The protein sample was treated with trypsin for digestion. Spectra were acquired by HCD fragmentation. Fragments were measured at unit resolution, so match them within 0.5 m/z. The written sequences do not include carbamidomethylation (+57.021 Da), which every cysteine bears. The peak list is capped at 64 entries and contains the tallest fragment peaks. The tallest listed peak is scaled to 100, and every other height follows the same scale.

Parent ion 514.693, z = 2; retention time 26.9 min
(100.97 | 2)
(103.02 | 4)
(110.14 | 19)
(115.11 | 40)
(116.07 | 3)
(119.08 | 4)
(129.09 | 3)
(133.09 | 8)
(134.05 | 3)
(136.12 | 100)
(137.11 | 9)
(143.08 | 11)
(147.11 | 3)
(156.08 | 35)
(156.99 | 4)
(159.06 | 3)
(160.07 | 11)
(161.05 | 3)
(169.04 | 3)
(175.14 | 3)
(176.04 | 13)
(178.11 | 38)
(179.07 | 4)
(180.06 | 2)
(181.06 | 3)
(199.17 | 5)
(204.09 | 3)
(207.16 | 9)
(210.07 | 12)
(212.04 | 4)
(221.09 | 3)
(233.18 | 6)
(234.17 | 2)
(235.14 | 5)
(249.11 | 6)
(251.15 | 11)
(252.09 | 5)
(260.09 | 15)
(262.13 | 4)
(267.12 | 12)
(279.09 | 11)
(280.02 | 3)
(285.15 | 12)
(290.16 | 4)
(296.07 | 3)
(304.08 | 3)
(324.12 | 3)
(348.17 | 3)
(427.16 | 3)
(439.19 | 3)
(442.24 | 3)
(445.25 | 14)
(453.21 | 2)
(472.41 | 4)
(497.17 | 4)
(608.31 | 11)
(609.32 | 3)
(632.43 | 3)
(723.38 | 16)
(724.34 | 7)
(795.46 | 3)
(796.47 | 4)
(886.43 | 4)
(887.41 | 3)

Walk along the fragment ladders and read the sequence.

The precursor ion at m/z 514.693 carries charge 2+, so its neutral mass is 1027.371 Da.

y-ion ladder, read starting at the C-terminus, from H2O plus a proton (19.018):
y1 156.08: +137.06 = H
y2 285.15: +129.07 = E
y3 445.25: +160.10 = C(+57.02)
y4 608.31: +163.06 = Y
y5 723.38: +115.07 = D
y6 886.43: +163.05 = Y
From the final y ion to the full peptide (MH+): 141.95 = a gap consistent with A + A

Result: [141.95 Da]YDYCEH, incomplete where a mass is shown.

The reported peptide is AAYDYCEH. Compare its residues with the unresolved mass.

141.95 Da is AA, whose residues add up to 142.074.
Its calculated mass is 1027.371 Da, and the precursor gives 1027.371.

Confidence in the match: firm
Explained peaks:
y1: 156.08
y2: 285.15
y3: 445.25
y4: 608.31
y5: 723.38
y6: 886.43
b2: 143.08
y2-H2O: 267.12
y3-H2O: 427.16
a2: 115.11
Imm-H: 110.14
Imm-Y: 136.12
y4 13C: 609.32
y5 13C: 724.34
y6 13C: 887.41